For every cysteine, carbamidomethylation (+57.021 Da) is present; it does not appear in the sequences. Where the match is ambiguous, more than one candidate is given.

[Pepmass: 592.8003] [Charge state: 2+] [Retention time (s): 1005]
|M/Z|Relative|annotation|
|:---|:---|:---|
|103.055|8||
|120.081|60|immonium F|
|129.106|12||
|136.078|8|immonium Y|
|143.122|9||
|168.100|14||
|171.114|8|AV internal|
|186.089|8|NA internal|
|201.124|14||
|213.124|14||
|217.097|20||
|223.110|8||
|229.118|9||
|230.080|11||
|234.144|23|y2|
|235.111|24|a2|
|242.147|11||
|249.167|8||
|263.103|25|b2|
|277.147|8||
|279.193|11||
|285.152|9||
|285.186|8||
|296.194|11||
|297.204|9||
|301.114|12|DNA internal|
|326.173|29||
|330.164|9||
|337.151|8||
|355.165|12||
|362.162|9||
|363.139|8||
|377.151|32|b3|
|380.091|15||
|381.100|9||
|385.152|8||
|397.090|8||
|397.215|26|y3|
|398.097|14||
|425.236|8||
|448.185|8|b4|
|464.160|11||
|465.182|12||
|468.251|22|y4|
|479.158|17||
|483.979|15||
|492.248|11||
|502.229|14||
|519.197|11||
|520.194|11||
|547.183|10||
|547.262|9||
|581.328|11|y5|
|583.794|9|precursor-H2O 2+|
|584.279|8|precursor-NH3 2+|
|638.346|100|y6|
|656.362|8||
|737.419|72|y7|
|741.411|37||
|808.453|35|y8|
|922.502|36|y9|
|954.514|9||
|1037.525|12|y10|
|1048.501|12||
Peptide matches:
1) FDNAVGLAYSK - high, 99%
Formula: C54H81N13O17 | Monoisotopic mass: 1183.5873 Da | Mass error: -1.1 ppm | Explained intensity: 51% | Bond coverage: 9 of 10 | Observed mass: 1183.586 Da

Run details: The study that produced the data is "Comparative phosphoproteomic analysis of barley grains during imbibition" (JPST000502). Sample conditions: organism: Hordeum vulgare; strain: Golden Promise; material: embryo; extract: phosphopeptide enrichment (HAMMOC, titania). The digest was prepared with trypsin. Measured on TripleTOF 5600.